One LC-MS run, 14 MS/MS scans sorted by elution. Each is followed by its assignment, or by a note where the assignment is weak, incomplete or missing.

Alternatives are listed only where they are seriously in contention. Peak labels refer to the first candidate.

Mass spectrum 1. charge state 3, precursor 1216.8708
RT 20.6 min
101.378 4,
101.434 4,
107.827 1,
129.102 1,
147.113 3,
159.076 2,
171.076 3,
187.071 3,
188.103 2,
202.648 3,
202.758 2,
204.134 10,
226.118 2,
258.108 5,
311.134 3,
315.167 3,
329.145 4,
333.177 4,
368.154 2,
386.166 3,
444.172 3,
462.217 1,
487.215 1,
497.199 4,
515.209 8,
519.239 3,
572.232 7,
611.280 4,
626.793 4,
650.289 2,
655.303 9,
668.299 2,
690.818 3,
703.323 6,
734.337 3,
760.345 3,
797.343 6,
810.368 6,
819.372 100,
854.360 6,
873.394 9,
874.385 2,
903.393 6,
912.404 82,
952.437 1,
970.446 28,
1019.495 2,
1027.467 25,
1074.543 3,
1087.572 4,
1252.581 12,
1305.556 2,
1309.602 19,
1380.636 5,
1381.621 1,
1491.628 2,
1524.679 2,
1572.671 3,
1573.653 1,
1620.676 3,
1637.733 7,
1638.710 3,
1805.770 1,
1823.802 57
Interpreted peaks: 147.113: y1; 187.071: b2; 1027.467: b10; 1252.581: b12; 1381.621: b13; 129.102: y1-H2O; 159.076: a2
Sequences that fit:
1. EGVIEPDTDAPQEMGDENAEITEEVMDQANDKK selected as M+1 (confidence 35%)
Observed mass: 3647.591 Da (M+1 peak)

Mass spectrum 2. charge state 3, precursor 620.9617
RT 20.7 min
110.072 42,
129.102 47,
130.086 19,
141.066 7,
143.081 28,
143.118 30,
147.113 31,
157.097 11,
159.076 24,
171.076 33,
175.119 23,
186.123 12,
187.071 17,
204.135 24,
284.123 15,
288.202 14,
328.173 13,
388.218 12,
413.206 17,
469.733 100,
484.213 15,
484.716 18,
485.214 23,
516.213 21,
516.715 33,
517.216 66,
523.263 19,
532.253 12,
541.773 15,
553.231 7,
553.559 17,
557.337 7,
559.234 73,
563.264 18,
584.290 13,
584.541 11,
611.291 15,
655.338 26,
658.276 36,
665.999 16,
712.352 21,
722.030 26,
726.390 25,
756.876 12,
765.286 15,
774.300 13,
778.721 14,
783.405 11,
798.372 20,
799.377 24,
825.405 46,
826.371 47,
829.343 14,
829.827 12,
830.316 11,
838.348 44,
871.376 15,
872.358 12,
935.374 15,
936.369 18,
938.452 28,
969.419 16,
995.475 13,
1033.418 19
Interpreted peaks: 147.113: y1; 204.135: y2; 388.218: y4; 655.338: y7; 328.173: y7²⁺; 712.352: y8; 825.405: y9; 413.206: y9²⁺; 938.452: y10; 469.733: y10²⁺; 995.475: y11; 157.097: b2; 130.086: y1-NH3; 186.123: y2-H2O; 129.102: a2; 284.123: internal GP(+15.99)P(+15.99); 484.213: internal PSGNAG
Sequences that fit:
1. VGP(+15.99)P(+15.99)GPSGNAGP(+15.99)P(+15.99)GPP(+15.99)GP(+15.99)AGK (confidence 15%)
2. VGPP(+15.99)GP(+15.99)SGNAGP(+15.99)P(+15.99)GPP(+15.99)GP(+15.99)AGK (confidence 15%)
These differ only in where the modification sits.
Observed mass: 1859.863 Da

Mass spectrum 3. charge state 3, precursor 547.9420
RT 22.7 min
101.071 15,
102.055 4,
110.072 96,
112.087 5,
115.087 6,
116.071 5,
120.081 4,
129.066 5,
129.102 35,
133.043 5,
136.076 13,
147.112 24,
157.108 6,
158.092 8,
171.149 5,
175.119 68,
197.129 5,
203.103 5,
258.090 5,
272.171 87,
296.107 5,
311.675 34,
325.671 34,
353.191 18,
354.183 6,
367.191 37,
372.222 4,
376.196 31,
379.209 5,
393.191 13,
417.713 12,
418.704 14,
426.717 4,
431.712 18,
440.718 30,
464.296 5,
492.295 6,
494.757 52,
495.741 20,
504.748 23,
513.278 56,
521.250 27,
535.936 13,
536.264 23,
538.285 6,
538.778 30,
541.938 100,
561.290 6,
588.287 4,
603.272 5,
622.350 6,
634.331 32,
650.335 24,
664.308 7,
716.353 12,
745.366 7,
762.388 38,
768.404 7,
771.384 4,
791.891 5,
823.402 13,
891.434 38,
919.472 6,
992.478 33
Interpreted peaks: 175.119: y1; 393.191: y3; 521.250: y4; 634.331: y5; 762.388: y6; 891.434: y7; 992.478: y8; 513.278: b5; 650.335: b6; 325.671: b6²⁺; 376.196: b7²⁺; 440.718: b8²⁺; 504.748: b9²⁺; 561.290: b10²⁺; 157.108: y1-H2O; 158.092: y1-NH3; 745.366: y6-NH3; 367.191: b7-H2O²⁺; 431.712: b8-H2O²⁺; 495.741: b9-H2O²⁺; 541.938: precursor-H2O³⁺; 129.066: internal AG; 101.071: immonium Q; 102.055: immonium E; 110.072: immonium H; 112.087: immonium R-NH3
Sequences that fit:
1. REVAGHTEQLQMSR (confidence 99%)
Modifications: none; Chemical formula: C66H112N24O23S; Calculated monoisotopic mass: 1640.8053 Da; Observed mass: 1640.804 Da; Stretches of unproven order: R1-G5, M12-S13

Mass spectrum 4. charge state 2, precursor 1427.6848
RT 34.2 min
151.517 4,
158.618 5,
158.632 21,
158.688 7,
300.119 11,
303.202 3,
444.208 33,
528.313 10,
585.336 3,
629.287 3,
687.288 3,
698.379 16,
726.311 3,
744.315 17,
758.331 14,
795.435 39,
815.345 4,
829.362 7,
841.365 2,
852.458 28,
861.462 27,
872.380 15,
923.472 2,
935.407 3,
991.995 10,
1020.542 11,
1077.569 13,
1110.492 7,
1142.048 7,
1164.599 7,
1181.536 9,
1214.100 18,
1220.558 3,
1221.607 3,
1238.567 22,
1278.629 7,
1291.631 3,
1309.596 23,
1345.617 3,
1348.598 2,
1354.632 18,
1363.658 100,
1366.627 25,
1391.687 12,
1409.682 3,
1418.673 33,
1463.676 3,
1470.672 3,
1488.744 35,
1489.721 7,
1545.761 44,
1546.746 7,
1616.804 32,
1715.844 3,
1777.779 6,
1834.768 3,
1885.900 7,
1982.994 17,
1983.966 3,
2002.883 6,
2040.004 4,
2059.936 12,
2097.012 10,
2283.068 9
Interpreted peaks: 303.202: y3; 528.313: y5; 585.336: y6; 698.379: y7; 795.435: y8; 852.458: y9; 1020.542: y11; 1077.569: y12; 1164.599: y13; 1221.607: y14; 1278.629: y15; 1391.687: y16; 1488.744: y17; 1545.761: y18; 1616.804: y19; 1715.844: y20; 1214.100: y28²⁺; 1363.658: y31²⁺; 1238.567: b14; 1309.596: b15; 1366.627: b16; 1463.676: b17; 1777.779: b21; 2002.883: b24; 2059.936: b25; 1354.632: b32²⁺; 1220.558: b14-H2O; 1348.598: b16-H2O; 1345.617: b32-H2O²⁺; 1418.673: precursor-H2O²⁺; 300.119: internal P(+15.99)GE; 444.208: internal EKGE
Sequences that fit:
1. GAP(+15.99)GEKGEGGP(+15.99)P(+15.99)GVAGPP(+15.99)GGSGPAGPP(+15.99)GPQGVK (confidence 70%)
Observed mass: 2853.355 Da

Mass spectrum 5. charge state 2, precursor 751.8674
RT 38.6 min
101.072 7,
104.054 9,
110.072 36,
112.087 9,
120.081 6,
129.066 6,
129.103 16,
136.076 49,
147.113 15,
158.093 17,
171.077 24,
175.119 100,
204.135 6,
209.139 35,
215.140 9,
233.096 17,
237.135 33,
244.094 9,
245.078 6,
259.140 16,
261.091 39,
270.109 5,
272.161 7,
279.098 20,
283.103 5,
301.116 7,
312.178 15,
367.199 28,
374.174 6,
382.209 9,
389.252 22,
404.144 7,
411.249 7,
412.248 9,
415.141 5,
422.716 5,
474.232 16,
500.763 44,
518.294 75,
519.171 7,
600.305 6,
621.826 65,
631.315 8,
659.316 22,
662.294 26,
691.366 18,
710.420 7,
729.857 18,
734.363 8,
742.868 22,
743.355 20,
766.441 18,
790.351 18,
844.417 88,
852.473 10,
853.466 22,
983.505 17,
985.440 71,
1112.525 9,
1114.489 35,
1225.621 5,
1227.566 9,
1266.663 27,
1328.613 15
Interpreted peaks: 175.119: y1; 389.252: y3; 518.294: y4; 844.417: y8; 422.716: y8²⁺; 500.763: y9²⁺; 621.826: y11²⁺; 261.091: b2; 374.174: b3; 659.316: b5; 985.440: b9; 1114.489: b10; 1227.566: b11; 1328.613: b12; 158.093: y1-NH3; 259.140: y2-NH3; 1112.525: y10-NH3; 1225.621: y11-NH3; 233.096: a2; 742.868: precursor-H2O²⁺; 743.355: precursor-NH3²⁺; 215.140: internal IT; 245.078: internal N(+0.98)E; 104.054: immonium M; 112.087: immonium R-NH3
Sequences that fit:
1. MELERPGGN(+0.98)EITR (confidence 90%)
Modifications: deamidation on N9; Chemical formula: C61H103N19O23S; Calculated monoisotopic mass: 1501.7195 Da; Observed mass: 1501.720 Da; Stretches of unproven order: M1-E2, P6-N9

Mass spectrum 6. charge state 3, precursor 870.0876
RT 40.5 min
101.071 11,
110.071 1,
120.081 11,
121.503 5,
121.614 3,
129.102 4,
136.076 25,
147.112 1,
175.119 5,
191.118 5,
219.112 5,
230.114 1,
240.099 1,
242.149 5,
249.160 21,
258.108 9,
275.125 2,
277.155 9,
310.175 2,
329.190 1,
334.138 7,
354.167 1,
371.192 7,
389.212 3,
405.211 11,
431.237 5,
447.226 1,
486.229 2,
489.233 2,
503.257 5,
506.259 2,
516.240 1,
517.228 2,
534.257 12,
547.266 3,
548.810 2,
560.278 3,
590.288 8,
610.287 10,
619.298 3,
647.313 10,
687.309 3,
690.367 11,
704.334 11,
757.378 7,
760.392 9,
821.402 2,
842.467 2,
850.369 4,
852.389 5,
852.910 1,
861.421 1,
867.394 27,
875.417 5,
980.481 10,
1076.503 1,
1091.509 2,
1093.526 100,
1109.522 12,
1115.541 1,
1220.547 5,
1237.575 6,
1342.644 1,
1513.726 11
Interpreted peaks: -
Sequences that fit: not identified
Observed mass: 2607.241 Da

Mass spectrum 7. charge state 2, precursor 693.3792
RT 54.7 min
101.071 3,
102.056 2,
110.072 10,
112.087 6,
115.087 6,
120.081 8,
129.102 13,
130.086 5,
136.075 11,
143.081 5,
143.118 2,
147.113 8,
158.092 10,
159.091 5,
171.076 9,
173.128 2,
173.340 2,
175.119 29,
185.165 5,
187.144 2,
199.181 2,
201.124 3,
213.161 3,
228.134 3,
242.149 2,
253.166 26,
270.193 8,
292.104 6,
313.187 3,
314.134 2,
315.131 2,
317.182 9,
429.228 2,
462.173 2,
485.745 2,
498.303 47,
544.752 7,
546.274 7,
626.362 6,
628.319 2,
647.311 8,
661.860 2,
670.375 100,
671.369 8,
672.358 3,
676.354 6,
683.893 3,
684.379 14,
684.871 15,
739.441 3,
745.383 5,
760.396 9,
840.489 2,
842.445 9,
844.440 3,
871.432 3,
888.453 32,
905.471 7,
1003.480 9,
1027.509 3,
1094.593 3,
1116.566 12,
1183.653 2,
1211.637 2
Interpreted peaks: 175.119: y1; 647.311: y6; 760.396: y7; 888.453: y8; 1003.480: y9; 1116.566: y10; 270.193: b2; 498.303: b4; 626.362: b5; 739.441: b6; 840.489: b7; 1211.637: b11; 158.092: y1-NH3; 871.432: y8-NH3; 628.319: y11-NH3²⁺; 253.166: b2-NH3; 684.379: precursor-H2O²⁺; 684.871: precursor-NH3²⁺; 242.149: internal QL; 101.071: immonium Q; 112.087: immonium R-NH3
Sequences that fit:
1. LRLDQLTANS(+27.99)AR (confidence 75%)
2. LRLDQLT(+27.99)ANSAR (confidence 5%)
These differ only in where the modification sits.
Observed mass: 1384.744 Da

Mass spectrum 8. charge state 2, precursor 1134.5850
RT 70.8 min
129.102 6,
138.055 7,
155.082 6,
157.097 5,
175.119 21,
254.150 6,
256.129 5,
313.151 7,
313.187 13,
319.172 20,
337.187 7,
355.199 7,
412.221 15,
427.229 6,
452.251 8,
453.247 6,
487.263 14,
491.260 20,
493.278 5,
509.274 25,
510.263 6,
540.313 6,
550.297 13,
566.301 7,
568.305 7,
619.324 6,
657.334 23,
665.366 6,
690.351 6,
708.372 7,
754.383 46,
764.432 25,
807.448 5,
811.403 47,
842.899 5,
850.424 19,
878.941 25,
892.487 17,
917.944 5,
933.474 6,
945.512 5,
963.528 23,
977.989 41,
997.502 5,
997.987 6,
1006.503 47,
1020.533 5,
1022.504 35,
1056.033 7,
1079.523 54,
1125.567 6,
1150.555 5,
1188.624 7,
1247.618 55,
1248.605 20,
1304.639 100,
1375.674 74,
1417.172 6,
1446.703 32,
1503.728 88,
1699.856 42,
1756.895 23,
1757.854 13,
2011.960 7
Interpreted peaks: 175.119: y1; 487.263: y5; 754.383: y15²⁺; 811.403: y16²⁺; 619.324: b11²⁺; 1125.567: precursor-NH3²⁺
Sequences that fit:
1. TFNVALNARYSRSSAAAGAPSR selected as M+1 (confidence 25%)
2. SPGPLAAAVAGAALAGAGAAWHHSR selected as M+1 (confidence 25%)
More than one sequence is compatible with the scan.
Observed mass: 2267.155 Da (M+1 peak)

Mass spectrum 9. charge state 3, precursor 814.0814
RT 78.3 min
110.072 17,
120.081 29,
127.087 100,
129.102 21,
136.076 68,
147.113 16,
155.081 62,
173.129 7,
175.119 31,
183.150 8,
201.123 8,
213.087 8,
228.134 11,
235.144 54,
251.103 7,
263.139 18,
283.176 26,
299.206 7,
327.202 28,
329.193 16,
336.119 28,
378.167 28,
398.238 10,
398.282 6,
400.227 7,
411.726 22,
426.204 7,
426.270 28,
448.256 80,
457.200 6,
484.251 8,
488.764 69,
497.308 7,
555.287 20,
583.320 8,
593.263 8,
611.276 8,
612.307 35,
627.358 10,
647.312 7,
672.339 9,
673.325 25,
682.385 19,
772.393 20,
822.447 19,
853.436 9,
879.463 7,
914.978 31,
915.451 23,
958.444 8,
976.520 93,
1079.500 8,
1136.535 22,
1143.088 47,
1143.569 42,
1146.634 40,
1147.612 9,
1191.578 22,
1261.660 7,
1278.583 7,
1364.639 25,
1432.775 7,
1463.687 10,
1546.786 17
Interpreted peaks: -
Sequences that fit: unknown
Observed mass: 2439.222 Da

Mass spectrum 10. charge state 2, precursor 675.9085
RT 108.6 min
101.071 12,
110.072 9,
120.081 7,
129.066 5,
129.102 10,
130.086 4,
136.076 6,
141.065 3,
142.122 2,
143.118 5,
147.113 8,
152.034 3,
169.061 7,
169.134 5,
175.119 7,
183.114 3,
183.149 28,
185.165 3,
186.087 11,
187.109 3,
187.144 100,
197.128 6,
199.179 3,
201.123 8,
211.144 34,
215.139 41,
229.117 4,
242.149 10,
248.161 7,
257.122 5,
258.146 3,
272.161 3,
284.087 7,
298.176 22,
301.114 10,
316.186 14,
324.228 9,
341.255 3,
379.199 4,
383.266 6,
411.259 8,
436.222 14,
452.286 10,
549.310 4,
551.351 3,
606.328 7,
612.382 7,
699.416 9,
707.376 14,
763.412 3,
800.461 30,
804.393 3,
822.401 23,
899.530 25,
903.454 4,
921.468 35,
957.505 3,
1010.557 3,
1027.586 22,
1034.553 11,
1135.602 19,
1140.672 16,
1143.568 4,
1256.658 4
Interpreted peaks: 175.119: y1; 612.382: y5; 699.416: y6; 800.461: y7; 899.530: y8; 1027.586: y9; 1140.672: y10; 211.144: b2; 324.228: b3; 452.286: b4; 551.351: b5; 1010.557: y9-NH3; 183.149: a2; 101.071: immonium Q
Sequences that fit:
1. PLLQVTSPVLQR (confidence 99%)
Modifications: none; Chemical formula: C61H107N17O17; Calculated monoisotopic mass: 1349.8031 Da; Observed mass: 1349.802 Da; Stretches of unproven order: P1-L2, P8-Q11

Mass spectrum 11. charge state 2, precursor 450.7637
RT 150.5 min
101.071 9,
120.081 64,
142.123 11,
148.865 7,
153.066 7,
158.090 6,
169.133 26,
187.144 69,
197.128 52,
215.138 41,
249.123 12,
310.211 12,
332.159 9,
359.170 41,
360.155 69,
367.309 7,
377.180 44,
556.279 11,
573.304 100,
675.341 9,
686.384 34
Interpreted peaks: -
Sequences that fit: none found
Observed mass: 899.513 Da

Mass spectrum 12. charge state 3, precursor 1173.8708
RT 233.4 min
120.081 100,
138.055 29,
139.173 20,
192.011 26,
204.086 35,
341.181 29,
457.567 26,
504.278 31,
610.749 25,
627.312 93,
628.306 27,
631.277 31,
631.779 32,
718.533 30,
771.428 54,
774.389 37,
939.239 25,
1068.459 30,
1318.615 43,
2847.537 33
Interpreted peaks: 627.312: y5; 774.389: y6; 631.277: b11²⁺; 120.081: immonium F; 631.779: b11²⁺ M+1
Sequences that fit:
1. RDEDAENLGNFVM(+15.99)FPANGNIDLMYFPYYGK selected as M+3 (confidence 25%)
2. RDEDAENLGNFVMFPANGNIDLM(+15.99)YFPYYGK selected as M+3 (confidence 15%)
3. RDEDAENLGNFVMFP(+15.99)ANGNIDLMYFPYYGK selected as M+3 (confidence 10%)
4. RDEDAENLGNFVM(+15.99)FPAN(+0.98)GNIDLMYFPYYGK selected as M+2 (confidence 5%)
Observed mass: 3518.591 Da (M+3 peak)

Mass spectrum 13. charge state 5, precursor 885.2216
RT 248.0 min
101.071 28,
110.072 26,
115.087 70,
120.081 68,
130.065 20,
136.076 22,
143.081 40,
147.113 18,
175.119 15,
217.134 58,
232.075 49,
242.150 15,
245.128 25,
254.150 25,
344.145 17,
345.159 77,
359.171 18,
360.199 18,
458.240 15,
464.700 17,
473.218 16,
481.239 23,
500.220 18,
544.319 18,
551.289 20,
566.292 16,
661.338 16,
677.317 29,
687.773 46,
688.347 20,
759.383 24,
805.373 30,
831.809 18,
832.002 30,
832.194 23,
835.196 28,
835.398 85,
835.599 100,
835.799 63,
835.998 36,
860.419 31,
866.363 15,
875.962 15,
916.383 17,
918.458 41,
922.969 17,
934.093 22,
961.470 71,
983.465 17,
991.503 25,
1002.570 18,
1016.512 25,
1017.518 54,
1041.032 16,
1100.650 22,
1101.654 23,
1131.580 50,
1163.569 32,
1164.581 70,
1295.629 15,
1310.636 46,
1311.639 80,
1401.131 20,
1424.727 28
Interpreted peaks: 147.113: y1; 551.289: y4; 688.347: y5; 759.383: y6; 860.419: y7; 1163.569: y30³⁺; 143.081: b2; 115.087: a2; 101.071: immonium Q; 110.072: immonium H; 120.081: immonium F
Sequences that fit:
1. AAPFNNWMEGAMEDLQDMFIVHSIEEIQSLITAHEQFK selected as M+2 (confidence 50%)
Observed mass: 4421.072 Da (M+2 peak)

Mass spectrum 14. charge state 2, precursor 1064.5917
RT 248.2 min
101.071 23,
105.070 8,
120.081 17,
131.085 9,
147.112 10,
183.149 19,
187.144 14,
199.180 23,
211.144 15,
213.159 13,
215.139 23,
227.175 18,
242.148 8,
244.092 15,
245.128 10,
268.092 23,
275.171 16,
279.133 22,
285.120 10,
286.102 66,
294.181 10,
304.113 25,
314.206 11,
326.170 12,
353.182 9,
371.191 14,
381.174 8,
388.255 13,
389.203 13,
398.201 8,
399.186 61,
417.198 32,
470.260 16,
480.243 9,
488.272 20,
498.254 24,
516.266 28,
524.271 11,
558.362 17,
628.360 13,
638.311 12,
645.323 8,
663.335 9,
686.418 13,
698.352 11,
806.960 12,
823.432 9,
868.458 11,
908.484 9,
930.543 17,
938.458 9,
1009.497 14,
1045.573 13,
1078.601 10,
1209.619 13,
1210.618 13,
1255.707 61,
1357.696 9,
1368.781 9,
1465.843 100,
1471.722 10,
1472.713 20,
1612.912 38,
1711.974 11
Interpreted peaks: 147.112: y1; 275.171: y3; 388.255: y4; 558.362: y6; 686.418: y7; 930.543: y9; 1045.573: y10; 1255.707: y12; 628.360: y12²⁺; 1368.781: y13; 1465.843: y14; 1612.912: y15; 806.960: y15²⁺; 1711.974: y16; 304.113: b3; 417.198: b4; 516.266: b5; 663.335: b6; 286.102: b3-H2O; 399.186: b4-H2O; 498.254: b5-H2O; 645.323: b6-H2O; 389.203: a4; 488.272: a5; 183.149: internal PL-CO; 187.144: internal TI-CO; 199.180: internal II-CO; 211.144: internal PL; 213.159: internal IV; 215.139: internal TI; 227.175: internal II; 242.148: internal LQ; 245.128: internal FP; 314.206: internal TIV; 326.170: internal PID; 698.352: internal PIDMLQ; 101.071: immonium Q; 120.081: immonium F
Sequences that fit:
1. N(+0.98)STIVFPLPIDMLQGIIGAK (confidence 98%)
Modifications: deamidation on N1; Chemical formula: C98H162N22O28S; Calculated monoisotopic mass: 2127.1650 Da; Observed mass: 2127.169 Da; Stretches of unproven order: N1-T3, P9-I10, M12-L13, G15-I16, G18-A19

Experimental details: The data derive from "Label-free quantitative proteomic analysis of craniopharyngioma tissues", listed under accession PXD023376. The sample under study is from Homo sapiens. Label-free proteomic comparison of the two craniopharyngioma subtypes, adamantinomatous (ACP) and papillary (PCP), using frozen tumor tissue. Six ACP and six PCP tumors were each analysed by single-run LC-MS/MS to find subtype-associated protein changes. Frozen tumor tissue digested with trypsin; label-free nanoLC-MS/MS on Ultimate 3000 RSLC with EASY-Spray C18 50 cm column coupled to Q Exactive Plus, data-dependent top-15 HCD acquisition. Sample conditions: material: tumor tissue; clinical group: adamantinomatous craniopharyngioma. The protease here was trypsin. Mass spectrometer: Q Exactive Plus. Fragmentation method: HCD.